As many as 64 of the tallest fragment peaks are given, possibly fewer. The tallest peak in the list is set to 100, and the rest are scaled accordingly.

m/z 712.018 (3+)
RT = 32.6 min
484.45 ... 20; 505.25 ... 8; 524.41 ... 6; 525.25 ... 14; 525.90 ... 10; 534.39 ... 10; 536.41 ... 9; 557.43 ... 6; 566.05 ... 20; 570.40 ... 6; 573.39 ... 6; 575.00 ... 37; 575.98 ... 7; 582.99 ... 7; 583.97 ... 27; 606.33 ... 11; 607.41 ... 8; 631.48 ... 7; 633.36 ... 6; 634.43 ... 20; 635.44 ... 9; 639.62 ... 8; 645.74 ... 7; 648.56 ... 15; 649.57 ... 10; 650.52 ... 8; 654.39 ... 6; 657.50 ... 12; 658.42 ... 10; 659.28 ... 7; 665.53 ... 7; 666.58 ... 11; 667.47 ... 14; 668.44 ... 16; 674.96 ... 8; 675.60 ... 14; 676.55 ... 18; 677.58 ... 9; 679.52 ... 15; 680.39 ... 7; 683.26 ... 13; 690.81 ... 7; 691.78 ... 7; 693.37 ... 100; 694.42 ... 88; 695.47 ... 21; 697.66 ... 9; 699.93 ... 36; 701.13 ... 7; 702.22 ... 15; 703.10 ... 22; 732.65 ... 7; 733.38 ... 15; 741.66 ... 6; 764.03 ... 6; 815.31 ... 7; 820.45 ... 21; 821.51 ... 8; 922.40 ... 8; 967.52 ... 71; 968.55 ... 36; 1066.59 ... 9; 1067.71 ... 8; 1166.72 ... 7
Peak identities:
* 505.25 = y5+
* 634.43 = y6+
* 733.38 = y7+
* 820.45 = y8+
* 967.52 = y9+
* 484.45 = y9++
* 1066.59 = y10+
* 764.03 = y15++
* 536.41 = b5+
* 1166.72 = b12+
* 583.97 = b12++
* 657.50 = b13++
* 654.39 = y13-H2O++
* 575.00 = b12-H2O++
* 648.56 = b13-H2O++
* 635.44 = y6+ M+1
* 821.51 = y8+ M+1
* 968.55 = y9+ M+1
Best candidate: VHTVVASNN(+0.98)GSVFSVEVDGSK selected as M+1, toss-up; VHTVVASN(+0.98)N(+0.98)GSVFSVEVDGSK, long shot; VHTVVASN(+0.98)NGSVFSVEVDGSK selected as M+1, long shot
The 1 Da shift has two readings: isotope or deamidation.
Precursor neutral mass: 2133.032 Da (M+1 peak)

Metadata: The material is from Homo sapiens. Experimental condition: strain: HEK293T; material: cells; method: CARPID proximity labelling, LC-MS/MS. Proteolytic enzyme: trypsin. Dissociation method: CID. MS2 resolution: low (0.5 m/z tolerance).